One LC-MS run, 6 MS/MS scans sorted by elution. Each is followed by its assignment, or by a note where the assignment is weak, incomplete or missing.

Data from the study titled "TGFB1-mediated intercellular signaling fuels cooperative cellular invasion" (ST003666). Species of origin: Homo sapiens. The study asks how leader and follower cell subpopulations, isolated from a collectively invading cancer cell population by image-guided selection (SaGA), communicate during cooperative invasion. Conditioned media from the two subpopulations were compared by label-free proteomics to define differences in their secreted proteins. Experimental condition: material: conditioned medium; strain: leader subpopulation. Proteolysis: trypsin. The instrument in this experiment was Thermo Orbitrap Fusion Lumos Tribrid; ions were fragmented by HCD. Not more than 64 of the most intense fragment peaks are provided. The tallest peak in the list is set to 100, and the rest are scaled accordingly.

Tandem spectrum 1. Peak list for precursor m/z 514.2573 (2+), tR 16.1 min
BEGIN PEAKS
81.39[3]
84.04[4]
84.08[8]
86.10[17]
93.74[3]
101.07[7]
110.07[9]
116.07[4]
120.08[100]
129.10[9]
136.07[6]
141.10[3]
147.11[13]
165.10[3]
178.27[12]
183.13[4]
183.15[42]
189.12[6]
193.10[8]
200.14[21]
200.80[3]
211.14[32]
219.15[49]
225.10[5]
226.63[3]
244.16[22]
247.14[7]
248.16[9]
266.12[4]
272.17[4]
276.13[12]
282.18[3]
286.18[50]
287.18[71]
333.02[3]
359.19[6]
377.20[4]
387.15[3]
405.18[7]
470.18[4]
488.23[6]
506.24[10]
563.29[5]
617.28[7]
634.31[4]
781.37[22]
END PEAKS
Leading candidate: FVFQEETK
Reliability: confident
Other contenders: none
Peak assignments:
BEGIN PEAKS
81.39[3] <?>
84.04[4] <imm(E-H2O)>
84.08[8] <imm(K-NH3)>
86.10[17] <?>
93.74[3] <?>
101.07[7] <imm(Q)>
110.07[9] <?>
116.07[4] <?>
120.08[100] <imm(F)>
129.10[9] <y1-H2O>
136.07[6] <?>
141.10[3] <?>
147.11[13] <y1>
165.10[3] <?>
178.27[12] <?>
183.13[4] <?>
183.15[42] <?>
189.12[6] <?>
193.10[8] <?>
200.14[21] <?>
200.80[3] <?>
211.14[32] <?>
219.15[49] <a2>
225.10[5] <?>
226.63[3] <?>
244.16[22] <?>
247.14[7] <b2>
248.16[9] <y2>
266.12[4] <?>
272.17[4] <?>
276.13[12] <?>
282.18[3] <?>
286.18[50] <?>
287.18[71] <?>
333.02[3] <?>
359.19[6] <y3-H2O>
377.20[4] <y3>
387.15[3] <?>
405.18[7] <int FQE>
470.18[4] <?>
488.23[6] <y4-H2O>
506.24[10] <y4>
563.29[5] <?>
617.28[7] <y5-NH3>
634.31[4] <?>
781.37[22] <y6>
END PEAKS

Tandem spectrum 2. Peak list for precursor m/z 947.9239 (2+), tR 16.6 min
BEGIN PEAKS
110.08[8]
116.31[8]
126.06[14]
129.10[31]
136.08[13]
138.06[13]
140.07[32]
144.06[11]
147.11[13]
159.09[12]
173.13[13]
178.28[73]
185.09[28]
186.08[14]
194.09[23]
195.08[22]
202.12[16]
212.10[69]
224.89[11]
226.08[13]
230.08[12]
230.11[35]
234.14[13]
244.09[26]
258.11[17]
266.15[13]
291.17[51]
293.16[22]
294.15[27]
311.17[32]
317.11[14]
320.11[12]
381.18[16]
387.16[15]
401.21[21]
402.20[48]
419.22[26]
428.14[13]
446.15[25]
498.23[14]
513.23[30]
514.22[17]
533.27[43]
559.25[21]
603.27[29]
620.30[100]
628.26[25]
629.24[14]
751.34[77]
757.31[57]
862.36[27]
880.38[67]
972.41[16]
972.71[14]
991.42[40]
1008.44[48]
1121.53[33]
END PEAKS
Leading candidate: QTVSDNELQEMSNQGSK
Reliability: confident
Other contenders: none
Peak assignments:
BEGIN PEAKS
110.08[8] <?>
116.31[8] <?>
126.06[14] <?>
129.10[31] <y1-H2O>
136.08[13] <?>
138.06[13] <?>
140.07[32] <?>
144.06[11] <?>
147.11[13] <y1>
159.09[12] <?>
173.13[13] <?>
178.28[73] <?>
185.09[28] <?>
186.08[14] <?>
194.09[23] <?>
195.08[22] <?>
202.12[16] <a2>
212.10[69] <b2-H2O>
224.89[11] <?>
226.08[13] <int NE-H2O>
230.08[12] <int DN>
230.11[35] <b2>
234.14[13] <y2>
244.09[26] <int NE>
258.11[17] <int QE>
266.15[13] <?>
291.17[51] <y3>
293.16[22] <?>
294.15[27] <?>
311.17[32] <b3-H2O>
317.11[14] <int SDN>
320.11[12] <?>
381.18[16] <?>
387.16[15] <int SNQG>
401.21[21] <y4-H2O>
402.20[48] <y4-NH3>
419.22[26] <y4>
428.14[13] <?>
446.15[25] <int SDNE>
498.23[14] <?>
513.23[30] <b5-H2O>
514.22[17] <b5-NH3>
533.27[43] <y5>
559.25[21] <?>
603.27[29] <y6-NH3>
620.30[100] <y6>
628.26[25] <b6-NH3>
629.24[14] <?>
751.34[77] <y7>
757.31[57] <?>
862.36[27] <y8-H2O>
880.38[67] <y8>
972.41[16] <?>
972.71[14] <?>
991.42[40] <y9-NH3>
1008.44[48] <y9>
1121.53[33] <y10>
END PEAKS

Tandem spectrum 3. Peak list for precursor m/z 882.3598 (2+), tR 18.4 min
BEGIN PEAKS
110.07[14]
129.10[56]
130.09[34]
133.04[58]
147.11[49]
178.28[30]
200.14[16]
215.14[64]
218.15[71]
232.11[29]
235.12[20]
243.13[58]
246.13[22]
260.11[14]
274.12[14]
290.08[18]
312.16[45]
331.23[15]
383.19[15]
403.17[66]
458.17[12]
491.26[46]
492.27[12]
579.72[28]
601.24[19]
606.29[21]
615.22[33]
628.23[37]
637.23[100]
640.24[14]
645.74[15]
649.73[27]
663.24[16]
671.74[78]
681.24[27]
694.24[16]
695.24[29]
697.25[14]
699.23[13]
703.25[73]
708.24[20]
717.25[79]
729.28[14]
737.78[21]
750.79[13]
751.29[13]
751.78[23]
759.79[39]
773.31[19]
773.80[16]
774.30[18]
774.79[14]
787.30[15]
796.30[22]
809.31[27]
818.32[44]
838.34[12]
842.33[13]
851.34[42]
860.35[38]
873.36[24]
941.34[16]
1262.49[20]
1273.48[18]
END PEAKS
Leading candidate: IEC(cam)VSAETTEDC(cam)IAK with a calcium ion in place of two protons (+37.947 Da); the site is not settled
Reliability: probable
Other contenders: none
Peak assignments:
BEGIN PEAKS
110.07[14] <?>
129.10[56] <y1-H2O>
130.09[34] <y1-NH3>
133.04[58] <imm(C(cam))>
147.11[49] <y1>
178.28[30] <?>
200.14[16] <y2-H2O>
215.14[64] <a2>
218.15[71] <y2>
232.11[29] <?>
235.12[20] <?>
243.13[58] <b2>
246.13[22] <?>
260.11[14] <?>
274.12[14] <?>
290.08[18] <?>
312.16[45] <?>
331.23[15] <y3>
383.19[15] <?>
403.17[66] <b3>
458.17[12] <?>
491.26[46] <y4>
492.27[12] <?>
579.72[28] <y10-NH3^2>
601.24[19] <?>
606.29[21] <y5>
615.22[33] <?>
628.23[37] <?>
637.23[100] <?>
640.24[14] <?>
645.74[15] <?>
649.73[27] <?>
663.24[16] <?>
671.74[78] <?>
681.24[27] <?>
694.24[16] <?>
695.24[29] <?>
697.25[14] <?>
699.23[13] <?>
703.25[73] <?>
708.24[20] <?>
717.25[79] <?>
729.28[14] <?>
737.78[21] <?>
750.79[13] <?>
751.29[13] <?>
751.78[23] <?>
759.79[39] <?>
773.31[19] <?>
773.80[16] <?>
774.30[18] <?>
774.79[14] <?>
787.30[15] <?>
796.30[22] <?>
809.31[27] <?>
818.32[44] <?>
838.34[12] <?>
842.33[13] <?>
851.34[42] <?>
860.35[38] <?>
873.36[24] <parent-H2O^2>
941.34[16] <?>
1262.49[20] <y11>
1273.48[18] <?>
END PEAKS

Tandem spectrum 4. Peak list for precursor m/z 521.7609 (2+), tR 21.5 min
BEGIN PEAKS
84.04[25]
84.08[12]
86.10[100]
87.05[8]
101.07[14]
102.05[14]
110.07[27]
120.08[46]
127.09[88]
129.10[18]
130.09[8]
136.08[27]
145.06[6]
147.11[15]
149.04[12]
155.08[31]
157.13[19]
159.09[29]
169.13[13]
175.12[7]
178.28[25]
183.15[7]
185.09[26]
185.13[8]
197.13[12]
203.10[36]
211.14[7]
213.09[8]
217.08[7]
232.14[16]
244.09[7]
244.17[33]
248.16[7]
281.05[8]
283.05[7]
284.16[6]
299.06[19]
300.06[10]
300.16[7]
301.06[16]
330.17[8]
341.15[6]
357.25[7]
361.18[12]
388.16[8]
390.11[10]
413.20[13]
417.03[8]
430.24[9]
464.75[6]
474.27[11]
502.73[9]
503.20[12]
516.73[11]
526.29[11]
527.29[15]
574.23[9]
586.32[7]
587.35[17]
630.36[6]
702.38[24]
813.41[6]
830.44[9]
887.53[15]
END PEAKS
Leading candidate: DPQDLLEGR
Reliability: confident
Other contenders: none
Peak assignments:
BEGIN PEAKS
84.04[25] <imm(E-H2O)>
84.08[12] <?>
86.10[100] <imm(L/I)>
87.05[8] <?>
101.07[14] <imm(Q)>
102.05[14] <imm(E)>
110.07[27] <?>
120.08[46] <?>
127.09[88] <?>
129.10[18] <?>
130.09[8] <?>
136.08[27] <?>
145.06[6] <?>
147.11[15] <?>
149.04[12] <?>
155.08[31] <?>
157.13[19] <?>
159.09[29] <?>
169.13[13] <?>
175.12[7] <y1>
178.28[25] <?>
183.15[7] <?>
185.09[26] <a2>
185.13[8] <?>
197.13[12] <?>
203.10[36] <?>
211.14[7] <?>
213.09[8] <b2>
217.08[7] <?>
232.14[16] <y2>
244.09[7] <?>
244.17[33] <?>
248.16[7] <?>
281.05[8] <?>
283.05[7] <?>
284.16[6] <?>
299.06[19] <?>
300.06[10] <?>
300.16[7] <int LEG>
301.06[16] <?>
330.17[8] <?>
341.15[6] <b3>
357.25[7] <?>
361.18[12] <y3>
388.16[8] <?>
390.11[10] <?>
413.20[13] <?>
417.03[8] <?>
430.24[9] <?>
464.75[6] <?>
474.27[11] <y4>
502.73[9] <?>
503.20[12] <?>
516.73[11] <?>
526.29[11] <?>
527.29[15] <?>
574.23[9] <?>
586.32[7] <?>
587.35[17] <y5>
630.36[6] <?>
702.38[24] <y6>
813.41[6] <y7-NH3>
830.44[9] <y7>
887.53[15] <?>
END PEAKS

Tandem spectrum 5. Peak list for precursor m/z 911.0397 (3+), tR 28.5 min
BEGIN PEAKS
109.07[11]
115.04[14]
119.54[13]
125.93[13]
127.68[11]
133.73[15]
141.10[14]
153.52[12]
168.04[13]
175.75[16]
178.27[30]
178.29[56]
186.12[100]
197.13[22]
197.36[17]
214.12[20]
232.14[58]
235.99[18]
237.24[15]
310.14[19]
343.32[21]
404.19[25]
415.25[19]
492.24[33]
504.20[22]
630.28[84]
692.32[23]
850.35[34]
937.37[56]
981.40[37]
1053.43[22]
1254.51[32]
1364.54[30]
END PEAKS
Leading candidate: C(pyrocam)TLPEHESPSQDISDAC(cam)EAESTER
Reliability: unlikely
Other contenders: none
Peak assignments:
BEGIN PEAKS
109.07[11] <?>
115.04[14] <?>
119.54[13] <?>
125.93[13] <?>
127.68[11] <?>
133.73[15] <?>
141.10[14] <?>
153.52[12] <?>
168.04[13] <?>
175.75[16] <?>
178.27[30] <?>
178.29[56] <?>
186.12[100] <?>
197.13[22] <?>
197.36[17] <?>
214.12[20] <?>
232.14[58] <?>
235.99[18] <?>
237.24[15] <?>
310.14[19] <?>
343.32[21] <?>
404.19[25] <?>
415.25[19] <?>
492.24[33] <y4>
504.20[22] <?>
630.28[84] <?>
692.32[23] <y6>
850.35[34] <b7>
937.37[56] <b8>
981.40[37] <y8>
1053.43[22] <?>
1254.51[32] <y11>
1364.54[30] <b12>
END PEAKS

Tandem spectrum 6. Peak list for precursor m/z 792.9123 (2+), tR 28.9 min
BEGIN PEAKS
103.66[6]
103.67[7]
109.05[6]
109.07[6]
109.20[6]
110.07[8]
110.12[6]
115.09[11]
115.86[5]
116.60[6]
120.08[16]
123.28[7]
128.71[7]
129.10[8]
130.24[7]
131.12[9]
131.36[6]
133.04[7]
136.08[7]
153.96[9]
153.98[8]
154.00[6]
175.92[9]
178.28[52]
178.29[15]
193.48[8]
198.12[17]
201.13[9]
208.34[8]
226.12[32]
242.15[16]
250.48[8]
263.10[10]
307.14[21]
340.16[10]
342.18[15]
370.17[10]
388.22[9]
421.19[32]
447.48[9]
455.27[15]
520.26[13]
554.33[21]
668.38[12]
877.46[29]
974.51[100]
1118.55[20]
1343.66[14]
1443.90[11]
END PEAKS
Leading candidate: IQPQGSPPFLVNC(cam)K
Reliability: confident
Other contenders: none
Peak assignments:
BEGIN PEAKS
103.66[6] <?>
103.67[7] <?>
109.05[6] <?>
109.07[6] <?>
109.20[6] <?>
110.07[8] <?>
110.12[6] <?>
115.09[11] <?>
115.86[5] <?>
116.60[6] <?>
120.08[16] <imm(F)>
123.28[7] <?>
128.71[7] <?>
129.10[8] <y1-H2O>
130.24[7] <?>
131.12[9] <?>
131.36[6] <?>
133.04[7] <imm(C(cam))>
136.08[7] <?>
153.96[9] <?>
153.98[8] <?>
154.00[6] <?>
175.92[9] <?>
178.28[52] <?>
178.29[15] <?>
193.48[8] <?>
198.12[17] <?>
201.13[9] <?>
208.34[8] <?>
226.12[32] <?>
242.15[16] <b2>
250.48[8] <?>
263.10[10] <?>
307.14[21] <y2>
340.16[10] <?>
342.18[15] <int PPF>
370.17[10] <int PQGS>
388.22[9] <?>
421.19[32] <y3>
447.48[9] <?>
455.27[15] <int PPFL>
520.26[13] <y4>
554.33[21] <int PPFLV>
668.38[12] <?>
877.46[29] <y7>
974.51[100] <y8>
1118.55[20] <y10>
1343.66[14] <y12>
1443.90[11] <?>
END PEAKS